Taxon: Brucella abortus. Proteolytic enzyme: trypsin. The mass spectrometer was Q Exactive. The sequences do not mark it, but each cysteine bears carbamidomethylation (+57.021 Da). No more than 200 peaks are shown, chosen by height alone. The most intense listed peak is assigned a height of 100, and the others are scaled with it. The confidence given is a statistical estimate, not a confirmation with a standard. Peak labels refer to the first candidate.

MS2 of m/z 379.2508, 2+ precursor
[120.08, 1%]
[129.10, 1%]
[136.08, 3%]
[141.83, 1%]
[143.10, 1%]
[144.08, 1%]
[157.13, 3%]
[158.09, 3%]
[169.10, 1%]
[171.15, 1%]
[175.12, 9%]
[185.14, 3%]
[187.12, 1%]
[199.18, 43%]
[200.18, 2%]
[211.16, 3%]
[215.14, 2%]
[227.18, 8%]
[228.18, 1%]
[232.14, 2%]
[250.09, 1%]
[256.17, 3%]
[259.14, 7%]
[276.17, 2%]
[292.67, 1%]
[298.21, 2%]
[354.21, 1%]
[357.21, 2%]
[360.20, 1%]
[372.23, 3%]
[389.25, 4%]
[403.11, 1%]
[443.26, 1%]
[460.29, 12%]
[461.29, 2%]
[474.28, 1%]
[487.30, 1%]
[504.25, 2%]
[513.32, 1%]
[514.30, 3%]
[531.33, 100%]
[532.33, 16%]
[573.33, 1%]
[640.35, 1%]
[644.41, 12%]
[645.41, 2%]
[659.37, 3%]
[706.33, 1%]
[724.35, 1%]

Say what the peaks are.
y1-NH3 = 158.09 | y1 = 175.12 | a2 = 199.18 | a2 isotope = 200.18 | internal LT = 215.14 | b2 = 227.18 | b2 isotope = 228.18 | internal IAA = 256.17 | y2-NH3 = 259.14 | y2 = 276.17 | b3 = 298.21 | internal AALT = 357.21 | y3-NH3 = 372.23 | y3 = 389.25 | y4-NH3 = 443.26 | y4 = 460.29 | y4 isotope = 461.29 | y5-H2O = 513.32 | y5-NH3 = 514.30 | y5 = 531.33 | y5 isotope = 532.33 | y6 = 644.41 | y6 isotope = 645.41

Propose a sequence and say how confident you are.
LIAALTR (confident)

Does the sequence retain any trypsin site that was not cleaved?
None were missed.

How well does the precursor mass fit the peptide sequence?
Calc. m/z 379.2502, error +1.7 ppm.